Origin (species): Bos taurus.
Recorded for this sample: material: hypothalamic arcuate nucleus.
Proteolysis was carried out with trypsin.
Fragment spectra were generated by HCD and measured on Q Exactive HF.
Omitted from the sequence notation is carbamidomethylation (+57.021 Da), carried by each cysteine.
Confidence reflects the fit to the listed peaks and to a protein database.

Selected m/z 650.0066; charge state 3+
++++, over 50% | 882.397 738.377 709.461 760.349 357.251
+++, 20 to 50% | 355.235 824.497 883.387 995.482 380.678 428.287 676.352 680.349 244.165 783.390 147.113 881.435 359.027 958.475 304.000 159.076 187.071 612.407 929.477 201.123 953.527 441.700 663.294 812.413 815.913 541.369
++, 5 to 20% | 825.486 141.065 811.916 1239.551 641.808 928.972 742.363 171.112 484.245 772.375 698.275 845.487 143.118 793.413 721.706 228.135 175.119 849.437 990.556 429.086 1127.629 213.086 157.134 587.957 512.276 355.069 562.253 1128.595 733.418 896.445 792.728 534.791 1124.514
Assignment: ALSHDGVSDLEDPALAPLK
Confidence: near certain, 99%
Other contenders: -
Modified residues: none
Formula: C85H138N22O30
Share of listed intensity explained: 37%
Source protein: Gasdermin E (GSDME, E1BFC3)
Position in protein: 423-441
Order not fixed by the main ion series: A1-D9, P17-L18
Fragment ions:
| m/z | ion |
|---|---|
| 147.113 | y1+ |
| 157.134 | a2+ |
| 244.165 | a3+ |
| 355.235 | y7++ |
| 357.251 | y3+ |
| 428.287 | y4+ |
| 441.700 | b9++ |
| 541.369 | y5+ |
| 612.407 | y6+ |
| 709.461 | y7+ |
| 824.497 | y8+ |
| 882.397 | b9+ |
| 953.527 | y9+ |
| 995.482 | b10+ |
| 1124.514 | b11+ |
| 1239.551 | b12+ |